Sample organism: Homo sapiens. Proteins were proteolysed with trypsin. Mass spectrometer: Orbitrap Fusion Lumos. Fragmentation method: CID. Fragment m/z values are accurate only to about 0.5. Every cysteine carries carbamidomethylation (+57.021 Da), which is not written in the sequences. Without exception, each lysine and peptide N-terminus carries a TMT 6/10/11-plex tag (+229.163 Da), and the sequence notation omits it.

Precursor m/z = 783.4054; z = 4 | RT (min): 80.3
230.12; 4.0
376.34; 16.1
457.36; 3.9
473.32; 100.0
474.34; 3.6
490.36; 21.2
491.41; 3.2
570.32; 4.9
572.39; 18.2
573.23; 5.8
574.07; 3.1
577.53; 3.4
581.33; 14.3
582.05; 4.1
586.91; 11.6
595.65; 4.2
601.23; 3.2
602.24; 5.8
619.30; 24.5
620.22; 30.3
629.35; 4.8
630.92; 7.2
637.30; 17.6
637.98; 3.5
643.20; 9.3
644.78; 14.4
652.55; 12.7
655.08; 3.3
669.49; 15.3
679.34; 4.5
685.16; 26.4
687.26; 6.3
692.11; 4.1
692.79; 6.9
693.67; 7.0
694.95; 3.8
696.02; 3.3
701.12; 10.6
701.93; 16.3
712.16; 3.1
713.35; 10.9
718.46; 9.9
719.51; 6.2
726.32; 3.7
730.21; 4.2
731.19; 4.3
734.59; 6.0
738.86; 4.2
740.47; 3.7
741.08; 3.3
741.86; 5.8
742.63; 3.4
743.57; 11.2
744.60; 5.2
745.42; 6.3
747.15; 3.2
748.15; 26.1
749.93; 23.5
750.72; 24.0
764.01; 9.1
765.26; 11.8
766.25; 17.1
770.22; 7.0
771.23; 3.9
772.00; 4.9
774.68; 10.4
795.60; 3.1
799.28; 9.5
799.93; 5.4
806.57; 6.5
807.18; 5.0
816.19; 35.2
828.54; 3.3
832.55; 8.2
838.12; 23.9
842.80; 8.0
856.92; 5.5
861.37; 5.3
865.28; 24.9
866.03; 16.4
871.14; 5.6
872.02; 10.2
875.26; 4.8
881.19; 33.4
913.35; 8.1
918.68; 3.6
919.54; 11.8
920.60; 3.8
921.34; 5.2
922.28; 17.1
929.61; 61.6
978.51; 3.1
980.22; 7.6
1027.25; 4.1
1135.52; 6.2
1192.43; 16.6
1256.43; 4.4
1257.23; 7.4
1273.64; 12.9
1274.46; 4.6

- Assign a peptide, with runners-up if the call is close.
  {"AGVQS(ph)GT(ph)NALLVVKHRDM(ox)NEK": "almost certain"}

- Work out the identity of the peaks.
  376.34 y1 | 457.36 b3 | 601.23 y3-H2O | 619.30 y3 | 644.78 b10++ | 652.55 b11-H3PO4++ | 701.12 b11++ | 750.72 b12++ or b16+++ | 766.25 y4 | 774.68 y15+++ | 816.19 y9++ | 838.12 b18+++ | 865.28 y10++ | 881.19 y5 | 922.28 y11++ | 978.51 y12++ | 1273.64 y17++